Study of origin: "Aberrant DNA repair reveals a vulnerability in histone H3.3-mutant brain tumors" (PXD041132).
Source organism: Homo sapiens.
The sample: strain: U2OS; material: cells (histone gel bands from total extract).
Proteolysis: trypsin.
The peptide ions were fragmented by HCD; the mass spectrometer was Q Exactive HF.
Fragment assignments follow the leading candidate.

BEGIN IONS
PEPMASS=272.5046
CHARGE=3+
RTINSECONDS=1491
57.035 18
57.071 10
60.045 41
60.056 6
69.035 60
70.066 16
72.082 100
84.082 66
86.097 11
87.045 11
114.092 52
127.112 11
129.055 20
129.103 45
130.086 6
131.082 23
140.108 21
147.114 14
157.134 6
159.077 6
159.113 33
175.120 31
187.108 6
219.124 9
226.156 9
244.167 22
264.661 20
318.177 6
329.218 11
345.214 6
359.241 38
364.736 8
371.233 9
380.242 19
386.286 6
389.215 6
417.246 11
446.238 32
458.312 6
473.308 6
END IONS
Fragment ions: a1 at 60.045, imm. P at 70.066, imm. K-NH3 at 84.082, y1-H2O at 129.103, y1-NH3 at 130.086, a2 at 131.082, y1 at 147.114, b2 at 159.077, y2-H2O at 226.156, y2 at 244.167, y5^2+ at 329.218, y3 at 345.214, y6^2+ at 364.736, y4 at 473.308
Match: SAK[+56.0262]KTPK
Confidence in the match: more likely than not
Competing matches: SAKK[+56.0262]TPK (less likely)
Observed mass: 814.492 Da